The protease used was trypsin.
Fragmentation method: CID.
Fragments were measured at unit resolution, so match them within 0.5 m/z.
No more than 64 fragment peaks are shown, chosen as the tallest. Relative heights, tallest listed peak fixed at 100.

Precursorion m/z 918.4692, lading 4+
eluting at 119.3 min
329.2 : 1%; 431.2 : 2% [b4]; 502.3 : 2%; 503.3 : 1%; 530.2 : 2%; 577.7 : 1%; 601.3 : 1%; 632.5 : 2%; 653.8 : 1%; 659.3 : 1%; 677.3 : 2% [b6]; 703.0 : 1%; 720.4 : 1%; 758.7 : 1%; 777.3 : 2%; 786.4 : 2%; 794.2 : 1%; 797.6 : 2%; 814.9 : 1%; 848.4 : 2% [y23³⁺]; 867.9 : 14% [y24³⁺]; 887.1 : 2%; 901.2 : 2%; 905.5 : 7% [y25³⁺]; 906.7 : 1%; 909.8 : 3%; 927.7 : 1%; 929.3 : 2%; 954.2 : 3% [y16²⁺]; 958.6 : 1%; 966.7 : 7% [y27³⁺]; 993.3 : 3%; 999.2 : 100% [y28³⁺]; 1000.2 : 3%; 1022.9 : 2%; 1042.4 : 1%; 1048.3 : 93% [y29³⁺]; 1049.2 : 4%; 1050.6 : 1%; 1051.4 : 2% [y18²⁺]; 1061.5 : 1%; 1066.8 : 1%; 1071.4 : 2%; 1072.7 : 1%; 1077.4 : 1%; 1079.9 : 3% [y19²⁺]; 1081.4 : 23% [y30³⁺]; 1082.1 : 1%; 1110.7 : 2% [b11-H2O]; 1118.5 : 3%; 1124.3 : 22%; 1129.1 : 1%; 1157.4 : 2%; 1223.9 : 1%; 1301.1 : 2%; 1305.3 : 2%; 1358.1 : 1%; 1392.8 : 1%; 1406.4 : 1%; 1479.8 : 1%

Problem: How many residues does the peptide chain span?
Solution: 34 amino acid residues.

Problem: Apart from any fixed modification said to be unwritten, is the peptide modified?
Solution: Yes. What should be reported: a heavy SILAC label on K30 and a heavy SILAC label on R34.

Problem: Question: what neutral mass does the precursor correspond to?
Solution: By the relation M = (m/z − 1.00728) × 4, M is 3669.848 Da.

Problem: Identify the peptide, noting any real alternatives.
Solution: SDVEVFPIALGTNAVGGHNLYPNLDEEQGK[Label:13C(6)15N(2)]DVVR[Label:13C(6)15N(4)]
Probability correct: 99%

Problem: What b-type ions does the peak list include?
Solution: b4 and b6.

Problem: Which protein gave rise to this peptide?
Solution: Aldo/keto reductase family protein (NWMN_0572, A0A0H3KB88), residues 10 to 43.

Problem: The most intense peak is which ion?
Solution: The peak at m/z 999.2 is the ion y28³⁺, which here means the last 28 residues (PIALGTNAVGGHNLYPNLDEEQGKDVVR), charge 3+.

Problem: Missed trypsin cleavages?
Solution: None were missed.